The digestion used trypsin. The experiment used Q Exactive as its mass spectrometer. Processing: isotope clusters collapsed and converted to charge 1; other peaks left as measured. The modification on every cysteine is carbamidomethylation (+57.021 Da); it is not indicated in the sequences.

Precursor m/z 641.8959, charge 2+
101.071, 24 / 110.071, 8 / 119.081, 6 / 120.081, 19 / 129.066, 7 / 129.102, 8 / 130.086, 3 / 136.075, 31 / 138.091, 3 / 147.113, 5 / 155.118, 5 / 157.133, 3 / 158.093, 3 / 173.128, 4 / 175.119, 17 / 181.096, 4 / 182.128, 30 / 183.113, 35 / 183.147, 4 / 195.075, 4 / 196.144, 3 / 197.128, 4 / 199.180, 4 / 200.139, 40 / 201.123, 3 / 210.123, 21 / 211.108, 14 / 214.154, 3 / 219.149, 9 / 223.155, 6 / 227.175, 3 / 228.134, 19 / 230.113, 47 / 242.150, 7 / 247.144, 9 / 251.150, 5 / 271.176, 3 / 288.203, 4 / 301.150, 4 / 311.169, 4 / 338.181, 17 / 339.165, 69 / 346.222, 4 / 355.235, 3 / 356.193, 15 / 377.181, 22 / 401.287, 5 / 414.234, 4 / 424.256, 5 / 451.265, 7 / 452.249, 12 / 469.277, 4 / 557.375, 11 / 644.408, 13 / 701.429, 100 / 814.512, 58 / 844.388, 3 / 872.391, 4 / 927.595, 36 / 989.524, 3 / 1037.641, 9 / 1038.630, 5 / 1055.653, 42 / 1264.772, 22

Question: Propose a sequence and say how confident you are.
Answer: QVQLLGSGVILR (0.99)

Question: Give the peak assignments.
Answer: a1 at 101.071 | y1-NH3 at 158.093 | y1 at 175.119 | int(LL-CO) at 199.180 | a2 at 200.139 | b2-H2O at 210.123 | b2-NH3 at 211.108 | int(QL-CO) at 214.154 | int(LL) at 227.175 | b2 at 228.134 | int(QL) at 242.150 | y2-NH3 at 271.176 | y2 at 288.203 | int(GSGV) at 301.150 | b3-H2O at 338.181 | b3-NH3 at 339.165 | int(QLL) at 355.235 | b3 at 356.193 | y3 at 401.287 | b4-H2O at 451.265 | b4-NH3 at 452.249 | b4 at 469.277 | y5 at 557.375 | y6 at 644.408 | y7 at 701.429 | y8 at 814.512 | y9 at 927.595 | y10-H2O at 1037.641 | y10-NH3 at 1038.630 | y10 at 1055.653

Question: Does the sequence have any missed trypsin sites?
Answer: No site was missed.

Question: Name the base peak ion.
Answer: Assignment for m/z 701.429: y7, i.e. the last 7 residues (GSGVILR), charge 1+.

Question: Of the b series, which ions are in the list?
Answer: b2, b3 and b4.

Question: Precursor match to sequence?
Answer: Error in ppm: +0.3 (calculated m/z 641.8957).